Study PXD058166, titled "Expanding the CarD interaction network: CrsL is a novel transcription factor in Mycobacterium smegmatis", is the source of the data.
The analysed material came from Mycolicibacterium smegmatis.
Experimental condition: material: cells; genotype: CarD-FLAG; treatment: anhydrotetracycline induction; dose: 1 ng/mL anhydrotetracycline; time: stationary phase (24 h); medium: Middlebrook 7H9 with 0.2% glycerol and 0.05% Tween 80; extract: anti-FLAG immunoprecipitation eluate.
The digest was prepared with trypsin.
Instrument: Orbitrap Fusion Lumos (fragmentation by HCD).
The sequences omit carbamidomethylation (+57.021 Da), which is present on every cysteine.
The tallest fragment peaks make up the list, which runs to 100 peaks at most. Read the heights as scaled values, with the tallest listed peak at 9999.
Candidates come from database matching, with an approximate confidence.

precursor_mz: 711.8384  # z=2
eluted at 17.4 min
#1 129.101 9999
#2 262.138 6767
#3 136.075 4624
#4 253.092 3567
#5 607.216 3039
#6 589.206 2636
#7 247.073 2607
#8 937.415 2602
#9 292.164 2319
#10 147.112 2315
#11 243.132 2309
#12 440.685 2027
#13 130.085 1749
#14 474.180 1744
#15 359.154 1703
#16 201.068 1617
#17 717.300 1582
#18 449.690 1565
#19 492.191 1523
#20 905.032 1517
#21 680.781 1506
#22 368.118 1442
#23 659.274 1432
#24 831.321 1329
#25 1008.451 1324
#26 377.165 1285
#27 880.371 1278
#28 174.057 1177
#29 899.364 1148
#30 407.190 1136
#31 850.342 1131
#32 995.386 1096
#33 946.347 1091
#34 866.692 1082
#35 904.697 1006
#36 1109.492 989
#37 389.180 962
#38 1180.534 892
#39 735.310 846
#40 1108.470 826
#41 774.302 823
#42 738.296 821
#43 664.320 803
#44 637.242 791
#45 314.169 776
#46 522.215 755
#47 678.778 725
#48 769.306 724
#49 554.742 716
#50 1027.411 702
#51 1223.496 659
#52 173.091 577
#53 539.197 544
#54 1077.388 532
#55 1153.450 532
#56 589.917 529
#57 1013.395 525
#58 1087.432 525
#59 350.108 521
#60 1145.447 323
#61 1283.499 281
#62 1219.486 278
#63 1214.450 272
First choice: LEATAGSETVSDSR (0.90)
PTMs: none
Elemental formula: C56H95N17O26
Calculated mass: 1421.6634 Da
Bond coverage: 5 of 13
Neutral mass: 1421.662 Da
Order not fixed by the main ion series: L1-E2, G6-E8, T9-R14
Annotated peaks: 243.13 -> b2, 314.17 -> b3, 664.32 -> y6, 937.42 -> y9, 1008.45 -> y10, 1109.49 -> y11, 1180.53 -> y12